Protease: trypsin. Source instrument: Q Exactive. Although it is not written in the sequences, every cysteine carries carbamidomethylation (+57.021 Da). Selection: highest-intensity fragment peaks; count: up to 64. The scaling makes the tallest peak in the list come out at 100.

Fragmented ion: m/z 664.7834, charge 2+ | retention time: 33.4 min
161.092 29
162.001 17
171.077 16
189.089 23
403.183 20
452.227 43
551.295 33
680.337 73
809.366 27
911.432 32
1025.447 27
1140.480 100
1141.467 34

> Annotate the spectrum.
452.227: y4
551.295: y5 +V
680.337: y6 +E
1025.447: y9 +DTE
1140.480: y10 +D
189.089: b2 +TS
171.077: b2-H2O
161.092: a2

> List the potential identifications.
{"TSDDTEEVGGYR": "almost certain"}

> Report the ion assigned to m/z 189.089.
For m/z 189.089, the assignment is b2: the first 2 residues (TS), charge 1+.